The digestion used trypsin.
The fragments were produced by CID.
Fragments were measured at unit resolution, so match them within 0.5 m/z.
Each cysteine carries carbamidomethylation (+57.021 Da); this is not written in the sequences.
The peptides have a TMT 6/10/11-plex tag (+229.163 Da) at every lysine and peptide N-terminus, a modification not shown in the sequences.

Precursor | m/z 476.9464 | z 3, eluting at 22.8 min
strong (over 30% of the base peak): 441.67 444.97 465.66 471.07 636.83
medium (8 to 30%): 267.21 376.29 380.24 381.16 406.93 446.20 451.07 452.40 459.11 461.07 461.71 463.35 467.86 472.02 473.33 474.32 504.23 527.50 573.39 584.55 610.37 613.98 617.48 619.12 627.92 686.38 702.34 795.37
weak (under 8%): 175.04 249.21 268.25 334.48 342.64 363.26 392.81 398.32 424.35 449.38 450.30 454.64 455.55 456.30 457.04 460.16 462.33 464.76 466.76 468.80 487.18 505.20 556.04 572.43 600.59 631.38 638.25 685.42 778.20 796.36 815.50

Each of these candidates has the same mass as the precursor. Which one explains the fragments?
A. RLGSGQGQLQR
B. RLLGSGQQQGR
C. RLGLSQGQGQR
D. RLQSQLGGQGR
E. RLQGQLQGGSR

The answer is E. Matching b and y ions: 4 for A, 6 for B, 6 for C, 4 for D and 12 for E.

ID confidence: 99%
Assigned peaks: 376.29 y4, 504.23 y5, 617.48 y6, 465.66 y9^2, 406.93 b5^2, 463.35 b6^2, 527.50 b7^2, 556.04 b8^2, 584.55 b9^2, 627.92 b10^2, 610.37 b3-NH3, 619.12 b10-H2O^2, 471.07 p-H2O^3, 505.20 y5 isotope